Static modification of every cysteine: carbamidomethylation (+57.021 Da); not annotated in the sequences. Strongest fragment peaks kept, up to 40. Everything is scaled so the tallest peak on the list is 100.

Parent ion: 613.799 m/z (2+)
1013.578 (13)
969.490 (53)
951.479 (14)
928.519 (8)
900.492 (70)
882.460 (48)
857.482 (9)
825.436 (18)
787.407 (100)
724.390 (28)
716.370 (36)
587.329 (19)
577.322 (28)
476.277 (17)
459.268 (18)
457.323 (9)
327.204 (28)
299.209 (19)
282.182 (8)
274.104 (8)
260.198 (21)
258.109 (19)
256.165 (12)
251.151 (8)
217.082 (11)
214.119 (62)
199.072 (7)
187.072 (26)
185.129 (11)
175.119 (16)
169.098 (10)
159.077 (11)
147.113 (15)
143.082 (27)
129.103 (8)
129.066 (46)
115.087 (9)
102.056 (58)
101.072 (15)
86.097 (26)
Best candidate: AGESGTFTSELK, probability 99%
Theoretical neutral mass: 1225.5826 Da
Explained intensity: 43%
Backbone bonds with an ion: 9 of 11
Source protein: Trigger factor (tig, A0ABY3ZBJ6)
Precursor neutral mass: 1225.583 Da
Stretches of unproven order: A1-G2, S9-E10
Identified fragments: 147.113 y1, 260.198 y2, 476.277 y4, 577.322 y5, 724.390 y6, 825.436 y7, 882.460 y8, 969.490 y9, 129.066 b2, 258.109 b3, 129.103 y1-H2O, 951.479 y9-H2O, 101.072 a2, 274.104 internal GES, 86.097 imm(L/I), 102.056 imm(E)

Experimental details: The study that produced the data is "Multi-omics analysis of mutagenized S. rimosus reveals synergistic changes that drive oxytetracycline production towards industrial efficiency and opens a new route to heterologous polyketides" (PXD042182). Source organism: Streptomyces rimosus subsp. rimosus. Sample conditions: material: cells. The protein sample was treated with trypsin for digestion. Source instrument: Q Exactive HF. Where isotope peaks gave a fragment's charge, it was converted to its singly charged m/z.